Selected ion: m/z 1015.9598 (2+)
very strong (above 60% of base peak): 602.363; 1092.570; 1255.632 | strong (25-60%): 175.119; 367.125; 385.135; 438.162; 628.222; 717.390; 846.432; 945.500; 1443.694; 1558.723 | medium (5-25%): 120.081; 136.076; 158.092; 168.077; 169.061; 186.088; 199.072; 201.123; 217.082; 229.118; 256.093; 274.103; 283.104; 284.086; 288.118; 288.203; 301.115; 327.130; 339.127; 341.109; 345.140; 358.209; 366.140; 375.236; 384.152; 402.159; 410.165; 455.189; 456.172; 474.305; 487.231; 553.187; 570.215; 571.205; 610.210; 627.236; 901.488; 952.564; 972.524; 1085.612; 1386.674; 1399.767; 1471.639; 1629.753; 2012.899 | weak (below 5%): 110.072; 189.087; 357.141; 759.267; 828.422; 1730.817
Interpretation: QGDTADGMYFVEDGAVSIR
How sure: 99%
Alternatives: -
Mods: none
Molecular formula: C86H131N23O32S
Monoisotopic mass: 2029.9051 Da
Error: -0.0 ppm
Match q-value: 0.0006
Source protein: cAMP-dependent protein kinase type II regulatory subunit (LOC118266314, A0A2H1V1E6)
Peak labels: immonium F (120.081), immonium Y (136.076), a2 (158.092), b2-H2O (168.077), b2-NH3 (169.061), y1 (175.119), b2 (186.088), internal-DT-CO (189.087), internal-DT-H2O (199.072), internal-SI (201.123), internal-DT (217.082), internal-VE (229.118), internal-GDT-H2O (256.093), internal-GDT (274.103), b3-H2O (283.104), b3-NH3 (284.086), internal-DTA (288.118), y2 (288.203), b3 (301.115), internal-GDTA (345.140), y3-NH3 (358.209), y3 (375.236), b4-H2O (384.152), b4-NH3 (385.135), b4 (402.159), b5-H2O (455.189), b5-NH3 (456.172), y4 (474.305), b6-H2O (570.215), b6-NH3 (571.205), y6 (602.363), b7-H2O (627.236), b7-NH3 (628.222), y7 (717.390), b8-NH3 (759.267), y8-H2O (828.422), y8 (846.432), y9 (945.500), y10 (1092.570), y11 (1255.632), y12 (1386.674), y13 (1443.694), y14 (1558.723), y15 (1629.753), y16 (1730.817)

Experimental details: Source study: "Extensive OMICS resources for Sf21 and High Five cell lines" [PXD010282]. Organisms in this study: Spodoptera frugiperda and Trichoplusia ni. Recorded for this sample: strain: Sf21; material: cells; extract: tryptic peptides, high pH reversed-phase prefractionated; method: MaxQuant Andromeda peak list, HCD FTMS. Digestion enzyme: trypsin. The peak lists were processed by MaxQuant, which moves fragments of known charge to their 1+ m/z.